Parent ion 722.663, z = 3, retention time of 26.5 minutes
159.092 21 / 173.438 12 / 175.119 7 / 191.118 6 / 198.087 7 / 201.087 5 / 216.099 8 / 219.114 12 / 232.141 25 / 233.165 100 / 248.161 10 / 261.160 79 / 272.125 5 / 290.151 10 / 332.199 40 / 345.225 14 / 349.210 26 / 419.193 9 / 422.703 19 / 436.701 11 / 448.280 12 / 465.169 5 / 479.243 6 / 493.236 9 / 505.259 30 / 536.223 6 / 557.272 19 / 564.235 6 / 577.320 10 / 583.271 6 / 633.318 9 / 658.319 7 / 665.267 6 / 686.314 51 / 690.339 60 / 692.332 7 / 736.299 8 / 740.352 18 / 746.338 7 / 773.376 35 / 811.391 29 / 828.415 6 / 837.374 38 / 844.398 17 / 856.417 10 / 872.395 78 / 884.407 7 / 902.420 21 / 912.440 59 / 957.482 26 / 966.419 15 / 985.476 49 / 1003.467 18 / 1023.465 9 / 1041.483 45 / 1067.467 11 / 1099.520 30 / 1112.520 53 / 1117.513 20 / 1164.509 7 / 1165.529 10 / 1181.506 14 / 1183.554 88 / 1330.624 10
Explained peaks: 159.092 -> Imm-W | 175.119 -> y1 | 198.087 -> internal-NT-H2O | 216.099 -> internal-NT | 232.141 -> y2 | 345.225 -> y3 | 419.193 -> y7 2+ | 436.701 -> b7 2+ | 505.259 -> y4 | 557.272 -> b5 | 633.318 -> y5 | 658.319 -> a6 | 686.314 -> b6 | 690.339 -> y6 | 773.376 -> y7-CH4SO | 837.374 -> y7 | 844.398 -> a7 | 872.395 -> b7 | 902.420 -> y8-CH4SO | 957.482 -> a8 | 966.419 -> y8 | 985.476 -> b8 | 1003.467 -> y9-CH4SO | 1067.467 -> y9 | 1099.520 -> b9 | 1117.513 -> y10-CH4SO | 1181.506 -> y10 | 1183.554 -> b10-NH3
Peptide candidates:
1. LGRDDEWLNTEM[+15.9949]GQC[+57.0215]LGR (0.99)
Modified residues: oxidation on M12 and carbamidomethylation on C15 | Intensity explained: 52% | Backbone bonds with an ion: 13 of 17 | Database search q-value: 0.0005 | From protein: Tetratricopeptide repeat protein (HMPREF0397_0107, D5RA72) | Protein's organism: Fusobacterium nucleatum | Observed mass: 2164.967 Da

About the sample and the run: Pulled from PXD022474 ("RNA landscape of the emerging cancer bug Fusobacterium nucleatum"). The sample was taken from Fusobacterium nucleatum subsp. nucleatum ATCC 23726. The study maps the RNA landscape of Fusobacterium nucleatum and tests the regulatory sRNA FoxI by proteomics. Total protein or outer membrane fractions were analysed from bacteria carrying an empty vector, a FoxI overexpression plasmid, or a plasmid expressing the mutant FoxI-3C, with a gel region of interest analysed. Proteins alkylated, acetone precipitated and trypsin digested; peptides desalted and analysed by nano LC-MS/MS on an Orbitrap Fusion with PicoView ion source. Sample conditions: strain: ATCC 23726. For digestion, trypsin was used. Note that the data were acquired on Orbitrap Fusion with HCD fragmentation.